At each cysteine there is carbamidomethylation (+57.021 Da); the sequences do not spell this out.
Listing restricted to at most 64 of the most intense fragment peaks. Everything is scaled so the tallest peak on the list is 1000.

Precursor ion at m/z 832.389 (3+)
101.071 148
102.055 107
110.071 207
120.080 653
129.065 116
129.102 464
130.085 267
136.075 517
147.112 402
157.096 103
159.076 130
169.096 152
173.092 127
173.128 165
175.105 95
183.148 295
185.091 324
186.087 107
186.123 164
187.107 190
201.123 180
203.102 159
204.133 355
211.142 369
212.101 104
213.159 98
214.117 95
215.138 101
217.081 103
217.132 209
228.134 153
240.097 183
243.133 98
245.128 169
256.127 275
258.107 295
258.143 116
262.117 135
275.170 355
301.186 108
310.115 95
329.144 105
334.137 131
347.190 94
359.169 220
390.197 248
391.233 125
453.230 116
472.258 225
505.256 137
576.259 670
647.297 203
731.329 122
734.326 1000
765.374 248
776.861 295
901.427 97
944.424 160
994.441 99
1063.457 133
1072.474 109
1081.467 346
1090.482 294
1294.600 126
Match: TTAFDAAAAEGGAASIEQVSAGEDAGK [0.90]
Molecular formula: C103H163N29O43
Cleavages seen: 9 of 26
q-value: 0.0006
Observed mass: 2494.145 Da
Annotated peaks: 101.07 = immonium Q, 102.06 = immonium E, 120.08 = immonium F, 129.07 = int GA, 129.10 = y1-H2O, 130.09 = y1-NH3, 147.11 = y1, 159.08 = int AS, 173.09 = int TA, 173.13 = int SI-CO, 175.11 = a2, 185.09 = b2-H2O, 186.09 = int GGA, 186.12 = y2-H2O, 187.11 = y2-NH3, 201.12 = int SI, 203.10 = b2, 204.13 = y2, 214.12 = int AAA, 215.14 = int IE-CO, 228.13 = int QV, 240.10 = int EQ-H2O, 243.13 = int IE, 256.13 = b3-H2O, 258.11 = int EQ, 258.14 = y3-NH3, 275.17 = y3, 329.14 = int DAAA, 334.14 = int AFD, 390.20 = y4, 576.26 = y6, 647.30 = y7, 731.33 = b8-H2O, 734.33 = y8, 944.42 = y10-NH3, 1063.46 = b12, 1072.47 = y11-H2O

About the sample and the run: The proteins had been digested by trypsin. Instrument: Q Exactive. Where isotope peaks gave a fragment's charge, it was converted to its singly charged m/z.